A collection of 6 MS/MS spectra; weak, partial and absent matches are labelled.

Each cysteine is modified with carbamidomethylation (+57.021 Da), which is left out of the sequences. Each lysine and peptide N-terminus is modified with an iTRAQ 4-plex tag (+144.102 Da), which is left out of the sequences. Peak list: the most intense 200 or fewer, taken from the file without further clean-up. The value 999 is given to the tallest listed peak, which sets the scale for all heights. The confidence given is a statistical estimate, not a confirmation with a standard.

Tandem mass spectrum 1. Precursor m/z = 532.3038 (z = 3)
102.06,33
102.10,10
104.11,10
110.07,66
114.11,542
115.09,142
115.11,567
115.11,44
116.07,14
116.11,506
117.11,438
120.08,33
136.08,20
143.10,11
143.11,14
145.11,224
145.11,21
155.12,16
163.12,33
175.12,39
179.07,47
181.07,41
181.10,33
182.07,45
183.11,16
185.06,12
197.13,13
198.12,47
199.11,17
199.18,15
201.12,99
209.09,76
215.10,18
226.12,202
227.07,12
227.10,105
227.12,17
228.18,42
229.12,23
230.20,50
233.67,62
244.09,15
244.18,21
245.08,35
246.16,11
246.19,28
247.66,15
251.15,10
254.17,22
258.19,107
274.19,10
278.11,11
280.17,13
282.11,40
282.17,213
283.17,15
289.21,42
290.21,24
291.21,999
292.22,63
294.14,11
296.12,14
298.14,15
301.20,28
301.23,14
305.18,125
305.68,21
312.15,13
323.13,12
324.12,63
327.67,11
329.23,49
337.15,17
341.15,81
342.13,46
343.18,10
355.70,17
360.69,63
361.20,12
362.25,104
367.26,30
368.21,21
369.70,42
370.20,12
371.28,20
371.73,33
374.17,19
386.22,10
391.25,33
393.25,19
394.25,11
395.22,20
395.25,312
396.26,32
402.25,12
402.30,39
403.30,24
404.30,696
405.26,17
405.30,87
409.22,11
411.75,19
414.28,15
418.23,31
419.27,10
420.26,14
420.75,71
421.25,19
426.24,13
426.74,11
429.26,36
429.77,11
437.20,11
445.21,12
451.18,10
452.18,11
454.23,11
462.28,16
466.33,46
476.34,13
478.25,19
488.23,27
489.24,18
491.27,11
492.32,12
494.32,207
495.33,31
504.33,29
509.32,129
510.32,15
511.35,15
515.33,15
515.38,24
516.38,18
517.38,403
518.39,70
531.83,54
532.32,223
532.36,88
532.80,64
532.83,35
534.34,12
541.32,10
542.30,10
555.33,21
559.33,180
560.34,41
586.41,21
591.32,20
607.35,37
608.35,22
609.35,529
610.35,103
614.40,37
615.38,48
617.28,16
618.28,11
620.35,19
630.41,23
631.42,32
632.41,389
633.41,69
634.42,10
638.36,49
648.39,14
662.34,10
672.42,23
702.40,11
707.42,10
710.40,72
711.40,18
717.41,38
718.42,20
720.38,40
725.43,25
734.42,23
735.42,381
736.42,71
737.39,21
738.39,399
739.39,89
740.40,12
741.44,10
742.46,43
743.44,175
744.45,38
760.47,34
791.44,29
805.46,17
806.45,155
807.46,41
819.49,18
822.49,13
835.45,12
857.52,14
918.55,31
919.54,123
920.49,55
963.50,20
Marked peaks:
291.21,y1
404.30,y2
517.38,y3
632.41,y4
760.47,y5
857.52,y6
429.26,y6++
282.17,b1
395.25,b2
494.32,b3
247.66,b3++
609.35,b4
305.18,b4++
738.39,b5
369.70,b5++
835.45,b6
418.23,b6++
963.50,b7
274.19,y1-NH3
614.40,y4-H2O
615.38,y4-NH3
743.44,y5-NH3
420.75,y6-NH3++
720.38,b5-H2O
360.69,b5-H2O++
409.22,b6-H2O++
254.17,a1
367.26,a2
466.33,a3
710.40,a5
198.12,internal PQ-CO
199.11,internal EP-CO
201.12,internal N(deam)L-CO
209.09,internal EP-H2O
215.10,internal VD
226.12,internal PQ
227.07,internal DE-H2O
227.10,internal EP
229.12,internal N(deam)L
244.09,internal QN(deam)
245.08,internal DE
324.12,internal DEP-H2O
341.15,internal PQN(deam)
342.13,internal DEP
454.23,internal PQN(deam)L
102.06,immonium E
110.07,immonium H
145.11,cleaved tag
114.11,reporter
115.11,reporter
115.11,reporter
116.11,reporter
117.11,reporter
227.12,internal PQ 13C
283.17,b1 13C
292.22,y1 13C
305.68,b4++ 13C
361.20,b5-H2O++ 13C
370.20,b5++ 13C
396.26,b2 13C
405.30,y2 13C
421.25,y6-NH3++ 13C
429.77,y6++ 13C
495.33,b3 13C
518.39,y3 13C
610.35,b4 13C
633.41,y4 13C
634.42,y4 13C2
711.40,a5 13C
739.39,b5 13C
740.40,b5 13C2
744.45,y5-NH3 13C
Possible identities:
- HLVDEPQN(deam)LIK: 99%
Calculated mass: 1593.8970 Da; Explained intensity: 68%; Source protein: Albumin (ALB, P02769); Location: 402-412; Organism: Bos taurus

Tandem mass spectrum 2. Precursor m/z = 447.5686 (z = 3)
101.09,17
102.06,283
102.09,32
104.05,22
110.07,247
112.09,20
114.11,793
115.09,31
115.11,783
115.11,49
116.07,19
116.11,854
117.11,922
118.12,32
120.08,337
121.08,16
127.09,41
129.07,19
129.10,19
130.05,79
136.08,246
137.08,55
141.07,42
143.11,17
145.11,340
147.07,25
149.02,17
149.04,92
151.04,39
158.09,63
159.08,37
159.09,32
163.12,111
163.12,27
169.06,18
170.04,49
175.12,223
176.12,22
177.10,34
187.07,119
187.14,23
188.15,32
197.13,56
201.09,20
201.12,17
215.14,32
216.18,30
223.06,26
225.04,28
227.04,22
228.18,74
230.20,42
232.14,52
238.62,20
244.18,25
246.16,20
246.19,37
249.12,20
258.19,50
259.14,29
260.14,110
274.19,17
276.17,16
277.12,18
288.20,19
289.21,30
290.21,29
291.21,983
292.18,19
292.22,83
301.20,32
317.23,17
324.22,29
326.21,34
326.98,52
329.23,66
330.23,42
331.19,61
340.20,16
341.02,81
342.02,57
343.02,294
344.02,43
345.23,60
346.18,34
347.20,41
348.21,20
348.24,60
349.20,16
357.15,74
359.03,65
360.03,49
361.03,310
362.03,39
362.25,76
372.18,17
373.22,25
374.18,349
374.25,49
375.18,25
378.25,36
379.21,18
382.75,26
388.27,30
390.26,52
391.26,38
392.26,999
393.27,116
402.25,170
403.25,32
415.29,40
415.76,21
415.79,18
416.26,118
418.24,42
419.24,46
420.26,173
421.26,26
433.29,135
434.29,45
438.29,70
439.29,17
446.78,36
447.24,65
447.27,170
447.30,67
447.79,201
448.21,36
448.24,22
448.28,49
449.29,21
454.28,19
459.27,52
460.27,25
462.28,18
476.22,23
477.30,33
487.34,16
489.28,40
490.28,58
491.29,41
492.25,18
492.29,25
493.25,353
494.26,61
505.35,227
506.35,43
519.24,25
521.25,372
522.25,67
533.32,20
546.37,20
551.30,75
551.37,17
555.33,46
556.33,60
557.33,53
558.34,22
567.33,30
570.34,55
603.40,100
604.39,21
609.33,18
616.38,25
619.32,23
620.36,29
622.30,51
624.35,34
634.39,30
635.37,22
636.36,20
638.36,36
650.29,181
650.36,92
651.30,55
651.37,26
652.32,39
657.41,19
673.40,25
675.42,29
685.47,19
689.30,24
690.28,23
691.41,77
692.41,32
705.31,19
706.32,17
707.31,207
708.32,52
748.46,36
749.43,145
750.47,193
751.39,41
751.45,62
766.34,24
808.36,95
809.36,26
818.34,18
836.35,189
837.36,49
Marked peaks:
291.21,y1
392.26,y2
505.35,y3
634.39,y4
691.41,y5
260.14,b1
374.18,b2
521.25,b3
650.29,b4
707.31,b5
836.35,b6
274.19,y1-NH3
374.25,y2-H2O
487.34,y3-H2O
616.38,y4-H2O
673.40,y5-H2O
357.15,b2-NH3
689.30,b5-H2O
690.28,b5-NH3
818.34,b6-H2O
232.14,a1
346.18,a2
493.25,a3
622.30,a4
808.36,a6
159.08,internal EG-CO
169.06,internal EG-H2O
187.07,internal EG
187.14,internal IT-CO
197.13,internal IT-H2O
215.14,internal IT
249.12,internal FE-CO
277.12,internal FE
102.06,immonium E
120.08,immonium F
145.11,cleaved tag
114.11,reporter
115.11,reporter
115.11,reporter
116.11,reporter
117.11,reporter
118.12,reporter 13C
121.08,immonium F 13C
292.22,y1 13C
375.18,b2 13C
393.27,y2 13C
494.26,a3 13C
506.35,y3 13C
522.25,b3 13C
651.30,b4 13C
692.41,y5 13C
708.32,b5 13C
809.36,a6 13C
837.36,b6 13C
Possible identities:
- N(deam)NFEGEITK: 95%
Calculated mass: 1339.6863 Da; Explained intensity: 57%; Source protein: Protein disulfide-isomerase (P4hb, P09103); Location: 216-224; Organism: Mus musculus

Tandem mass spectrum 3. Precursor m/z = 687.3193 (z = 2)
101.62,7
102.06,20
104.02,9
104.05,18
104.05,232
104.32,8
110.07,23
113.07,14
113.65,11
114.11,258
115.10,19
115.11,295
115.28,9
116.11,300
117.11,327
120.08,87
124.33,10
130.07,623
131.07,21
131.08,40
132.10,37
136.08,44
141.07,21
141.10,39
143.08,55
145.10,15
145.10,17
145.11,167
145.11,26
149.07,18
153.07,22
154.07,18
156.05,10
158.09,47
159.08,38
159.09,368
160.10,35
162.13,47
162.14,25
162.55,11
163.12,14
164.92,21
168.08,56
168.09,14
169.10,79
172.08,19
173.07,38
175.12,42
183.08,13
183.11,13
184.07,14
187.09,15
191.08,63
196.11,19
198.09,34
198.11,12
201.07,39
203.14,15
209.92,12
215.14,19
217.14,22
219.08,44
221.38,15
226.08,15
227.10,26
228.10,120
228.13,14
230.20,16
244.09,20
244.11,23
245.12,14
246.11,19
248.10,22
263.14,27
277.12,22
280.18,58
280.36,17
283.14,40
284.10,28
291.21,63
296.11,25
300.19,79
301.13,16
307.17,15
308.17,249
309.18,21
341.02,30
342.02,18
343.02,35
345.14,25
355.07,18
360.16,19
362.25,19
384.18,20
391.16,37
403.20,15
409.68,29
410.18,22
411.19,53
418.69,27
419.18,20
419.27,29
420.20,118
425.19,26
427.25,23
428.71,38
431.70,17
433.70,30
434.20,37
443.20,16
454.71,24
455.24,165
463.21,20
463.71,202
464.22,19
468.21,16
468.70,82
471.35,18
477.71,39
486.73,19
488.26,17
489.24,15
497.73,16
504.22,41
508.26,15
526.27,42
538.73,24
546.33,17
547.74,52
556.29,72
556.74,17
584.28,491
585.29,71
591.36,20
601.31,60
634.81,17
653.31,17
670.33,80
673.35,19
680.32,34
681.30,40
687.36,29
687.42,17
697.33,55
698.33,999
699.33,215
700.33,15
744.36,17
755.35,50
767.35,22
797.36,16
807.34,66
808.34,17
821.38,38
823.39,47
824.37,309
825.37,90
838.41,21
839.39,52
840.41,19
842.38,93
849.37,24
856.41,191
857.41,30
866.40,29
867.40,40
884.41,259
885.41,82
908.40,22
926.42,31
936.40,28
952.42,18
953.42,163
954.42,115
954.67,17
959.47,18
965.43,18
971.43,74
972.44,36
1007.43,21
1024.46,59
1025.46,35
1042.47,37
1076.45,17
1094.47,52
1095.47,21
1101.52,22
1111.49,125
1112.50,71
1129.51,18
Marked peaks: none
Possible identities: no confident match

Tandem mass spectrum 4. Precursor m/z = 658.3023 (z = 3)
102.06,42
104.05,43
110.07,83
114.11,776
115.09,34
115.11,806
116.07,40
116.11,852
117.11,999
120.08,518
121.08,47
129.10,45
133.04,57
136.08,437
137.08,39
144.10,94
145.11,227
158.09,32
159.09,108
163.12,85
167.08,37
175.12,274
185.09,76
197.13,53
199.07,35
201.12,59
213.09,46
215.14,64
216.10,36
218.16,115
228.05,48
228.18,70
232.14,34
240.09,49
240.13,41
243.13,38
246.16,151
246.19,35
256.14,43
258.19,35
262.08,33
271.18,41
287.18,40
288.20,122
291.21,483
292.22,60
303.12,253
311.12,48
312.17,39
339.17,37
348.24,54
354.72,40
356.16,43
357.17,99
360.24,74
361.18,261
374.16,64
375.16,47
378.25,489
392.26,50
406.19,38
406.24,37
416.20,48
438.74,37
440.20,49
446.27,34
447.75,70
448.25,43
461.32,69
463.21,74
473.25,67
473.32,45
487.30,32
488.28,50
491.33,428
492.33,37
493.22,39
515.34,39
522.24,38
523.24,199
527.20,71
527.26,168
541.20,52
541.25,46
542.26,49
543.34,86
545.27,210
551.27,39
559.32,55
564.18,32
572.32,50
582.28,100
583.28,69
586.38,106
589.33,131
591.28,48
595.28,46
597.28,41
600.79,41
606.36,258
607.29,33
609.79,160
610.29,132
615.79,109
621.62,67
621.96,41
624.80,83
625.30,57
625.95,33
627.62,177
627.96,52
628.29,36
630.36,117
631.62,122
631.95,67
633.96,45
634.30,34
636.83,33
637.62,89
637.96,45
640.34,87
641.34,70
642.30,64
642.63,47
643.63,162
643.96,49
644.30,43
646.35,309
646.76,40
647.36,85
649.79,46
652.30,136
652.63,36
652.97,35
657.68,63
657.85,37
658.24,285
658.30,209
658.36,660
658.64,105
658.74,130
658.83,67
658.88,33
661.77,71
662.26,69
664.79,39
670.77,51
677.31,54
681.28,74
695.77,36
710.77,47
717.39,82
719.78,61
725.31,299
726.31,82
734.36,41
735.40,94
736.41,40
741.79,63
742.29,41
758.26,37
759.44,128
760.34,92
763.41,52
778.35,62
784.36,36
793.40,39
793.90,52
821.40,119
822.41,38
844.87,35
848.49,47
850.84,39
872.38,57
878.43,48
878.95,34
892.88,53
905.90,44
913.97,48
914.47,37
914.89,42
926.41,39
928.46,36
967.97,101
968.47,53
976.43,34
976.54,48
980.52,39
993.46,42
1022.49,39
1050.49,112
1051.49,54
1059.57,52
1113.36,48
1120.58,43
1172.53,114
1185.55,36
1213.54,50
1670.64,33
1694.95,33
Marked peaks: none
Possible identities: unassigned

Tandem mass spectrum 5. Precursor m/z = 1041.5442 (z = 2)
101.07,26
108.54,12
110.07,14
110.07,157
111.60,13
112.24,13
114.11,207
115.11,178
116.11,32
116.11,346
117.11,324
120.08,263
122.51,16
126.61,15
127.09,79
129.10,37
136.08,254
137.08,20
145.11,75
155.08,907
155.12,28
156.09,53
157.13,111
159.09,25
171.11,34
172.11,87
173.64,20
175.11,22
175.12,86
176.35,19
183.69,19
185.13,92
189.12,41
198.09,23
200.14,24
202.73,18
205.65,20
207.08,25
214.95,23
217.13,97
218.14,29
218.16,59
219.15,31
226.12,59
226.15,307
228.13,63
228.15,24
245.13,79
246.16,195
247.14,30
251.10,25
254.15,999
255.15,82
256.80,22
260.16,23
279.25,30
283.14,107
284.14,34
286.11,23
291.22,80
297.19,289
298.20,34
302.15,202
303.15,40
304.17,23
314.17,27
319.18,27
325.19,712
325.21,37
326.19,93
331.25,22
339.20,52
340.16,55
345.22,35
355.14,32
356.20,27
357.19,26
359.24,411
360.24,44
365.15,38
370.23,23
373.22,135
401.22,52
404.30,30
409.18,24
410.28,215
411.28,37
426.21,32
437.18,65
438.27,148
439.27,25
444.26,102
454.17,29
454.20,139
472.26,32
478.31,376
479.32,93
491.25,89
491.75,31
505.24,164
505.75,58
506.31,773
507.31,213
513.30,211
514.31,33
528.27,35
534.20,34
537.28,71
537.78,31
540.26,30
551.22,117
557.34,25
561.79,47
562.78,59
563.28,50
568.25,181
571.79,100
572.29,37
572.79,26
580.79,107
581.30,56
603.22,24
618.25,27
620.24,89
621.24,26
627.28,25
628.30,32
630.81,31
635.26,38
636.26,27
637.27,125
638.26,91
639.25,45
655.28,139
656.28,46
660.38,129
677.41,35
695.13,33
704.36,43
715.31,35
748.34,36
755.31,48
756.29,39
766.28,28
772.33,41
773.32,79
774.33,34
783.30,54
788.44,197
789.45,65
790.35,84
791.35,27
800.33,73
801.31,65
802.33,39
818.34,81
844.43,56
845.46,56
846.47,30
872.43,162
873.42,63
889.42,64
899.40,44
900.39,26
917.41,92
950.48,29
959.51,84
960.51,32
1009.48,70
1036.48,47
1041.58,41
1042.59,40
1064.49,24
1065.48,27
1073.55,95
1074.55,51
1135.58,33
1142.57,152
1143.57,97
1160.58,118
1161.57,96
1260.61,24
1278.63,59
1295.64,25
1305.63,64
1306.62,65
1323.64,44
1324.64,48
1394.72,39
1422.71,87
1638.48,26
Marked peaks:
189.12,y2
260.16,y3
513.30,y6
246.16,b1
359.24,b2
506.31,b3
660.38,b5
788.44,b6
845.46,b7
959.51,b8
1073.55,b9
1160.58,b10
1323.64,b11
1422.71,b12
171.11,y2-H2O
1142.57,b10-H2O
1305.63,b11-H2O
1306.62,b11-NH3
218.16,a1
331.25,a2
478.31,a3
1295.64,a11
1394.72,a12
228.13,internal GVA
254.15,internal PGV
283.14,internal PGQ
286.11,internal GNN
302.15,internal FPG
325.19,internal PGVA
340.16,internal PGQG
365.15,internal NSY
401.22,internal VFPG
438.27,internal PGVAL
454.20,internal PGQGN
568.25,internal PGQGNN
101.07,immonium Q
120.08,immonium F
136.08,immonium Y
145.11,cleaved tag
114.11,reporter
115.11,reporter
116.11,reporter
116.11,reporter
117.11,reporter
137.08,immonium Y 13C
255.15,internal PGV 13C
284.14,internal PGQ 13C
303.15,internal FPG 13C
326.19,internal PGVA 13C
360.24,b2 13C
439.27,internal PGVAL 13C
479.32,a3 13C
507.31,b3 13C
514.31,y6 13C
789.45,b6 13C
846.47,b7 13C
960.51,b8 13C
1074.55,b9 13C
1143.57,b10-H2O 13C
1161.57,b10 13C
1324.64,b11 13C
Possible identities:
- TLFPGQGNNSYVFPGVALG: 99%
Calculated mass: 2081.0704 Da; Explained intensity: 53%; Source protein: NADP-dependent malic enzyme (Me1, P06801); Location: 446-464; Organism: Mus musculus; Specificity: one end was not made by the enzyme

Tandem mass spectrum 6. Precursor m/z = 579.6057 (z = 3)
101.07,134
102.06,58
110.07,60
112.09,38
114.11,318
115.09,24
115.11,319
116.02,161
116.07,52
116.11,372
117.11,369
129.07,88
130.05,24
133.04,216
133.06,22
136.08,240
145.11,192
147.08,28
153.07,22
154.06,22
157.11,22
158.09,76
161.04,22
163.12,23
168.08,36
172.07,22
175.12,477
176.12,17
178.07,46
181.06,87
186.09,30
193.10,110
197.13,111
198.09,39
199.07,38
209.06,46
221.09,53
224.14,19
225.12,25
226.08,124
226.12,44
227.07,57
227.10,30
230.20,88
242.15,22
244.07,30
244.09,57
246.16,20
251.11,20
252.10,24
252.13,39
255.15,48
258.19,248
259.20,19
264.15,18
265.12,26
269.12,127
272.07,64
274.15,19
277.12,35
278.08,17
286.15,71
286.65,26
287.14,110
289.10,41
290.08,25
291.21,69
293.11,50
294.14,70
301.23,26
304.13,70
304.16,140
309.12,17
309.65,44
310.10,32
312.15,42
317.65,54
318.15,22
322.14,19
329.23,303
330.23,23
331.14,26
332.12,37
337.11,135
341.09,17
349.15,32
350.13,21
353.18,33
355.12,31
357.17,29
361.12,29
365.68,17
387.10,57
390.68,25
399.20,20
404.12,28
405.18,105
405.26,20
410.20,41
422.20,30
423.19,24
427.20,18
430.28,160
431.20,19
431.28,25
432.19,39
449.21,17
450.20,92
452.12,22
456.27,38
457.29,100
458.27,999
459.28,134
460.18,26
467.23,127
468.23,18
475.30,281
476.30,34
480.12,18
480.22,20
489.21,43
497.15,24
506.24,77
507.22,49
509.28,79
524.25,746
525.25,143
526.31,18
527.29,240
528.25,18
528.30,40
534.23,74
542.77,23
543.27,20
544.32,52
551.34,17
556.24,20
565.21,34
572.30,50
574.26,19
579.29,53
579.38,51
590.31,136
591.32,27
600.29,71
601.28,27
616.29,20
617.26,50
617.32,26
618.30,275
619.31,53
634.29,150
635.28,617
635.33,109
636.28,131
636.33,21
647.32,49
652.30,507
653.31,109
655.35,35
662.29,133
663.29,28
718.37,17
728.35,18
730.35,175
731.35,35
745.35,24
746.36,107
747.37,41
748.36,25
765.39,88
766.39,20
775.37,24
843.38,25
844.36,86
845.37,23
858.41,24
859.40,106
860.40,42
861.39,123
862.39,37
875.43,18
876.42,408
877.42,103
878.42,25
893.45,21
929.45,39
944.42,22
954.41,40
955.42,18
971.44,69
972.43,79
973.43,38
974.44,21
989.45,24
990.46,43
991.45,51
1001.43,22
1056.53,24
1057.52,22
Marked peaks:
175.12,y1
304.16,y2
467.23,y3
524.25,y4
652.30,y5
765.39,y6
876.42,y7
991.45,y8
258.19,b1
329.23,b2
458.27,b3
618.30,b4
746.36,b5
861.39,b6
972.43,b7
157.11,y1-H2O
158.09,y1-NH3
286.15,y2-H2O
287.14,y2-NH3
449.21,y3-H2O
450.20,y3-NH3
506.24,y4-H2O
507.22,y4-NH3
634.29,y5-H2O
635.28,y5-NH3
317.65,y5-H2O++
858.41,y7-H2O
859.40,y7-NH3
600.29,b4-H2O
728.35,b5-H2O
843.38,b6-H2O
844.36,b6-NH3
954.41,b7-H2O
230.20,a1
301.23,a2
430.28,a3
590.31,a4
718.37,a5
944.42,a7
186.09,internal QG
193.10,internal GY-CO
197.13,internal Q(-nh3)L-CO
199.07,internal DQ(-nh3)-CO
221.09,internal GY
225.12,internal Q(-nh3)L
227.07,internal DQ(-nh3)
242.15,internal LQ
244.09,internal QD
265.12,internal YE-CO
272.07,internal EC-H2O
289.10,internal CQ
290.08,internal EC
293.11,internal YE
332.12,internal GYE-H2O
349.15,internal QGY
350.13,internal GYE
353.18,internal Q(-nh3)LQ
355.12,internal QDQ(-nh3)
361.12,internal AEC
404.12,internal CQD
410.20,internal Q(-nh3)LQG
101.07,immonium Q
102.06,immonium E
112.09,immonium R-NH3
133.04,immonium C(cam)
136.08,immonium Y
145.11,cleaved tag
114.11,reporter
115.11,reporter
116.11,reporter
117.11,reporter
176.12,y1 13C
259.20,b1 13C
318.15,y5-H2O++ 13C
330.23,b2 13C
431.28,a3 13C
459.28,b3 13C
468.23,y3 13C
525.25,y4 13C
591.32,a4 13C
619.31,b4 13C
636.28,y5-NH3 13C
653.31,y5 13C
747.37,b5 13C
748.36,b5 13C2
766.39,y6 13C
845.37,b6-NH3 13C
860.40,y7-NH3 13C
862.39,b6 13C
877.42,y7 13C
878.42,y7 13C2
955.42,b7-H2O 13C
973.43,b7 13C
974.44,b7 13C2
Possible identities:
- LAECQDQ(-nh3)LQGYER: 75%

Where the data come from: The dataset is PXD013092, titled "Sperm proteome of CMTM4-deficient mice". The sample derives from Mus musculus. Sample details: material: sperm; itraq mix: Cmtm4 knockout and wild type. Digest: trypsin. Mass spectrometer: Q Exactive.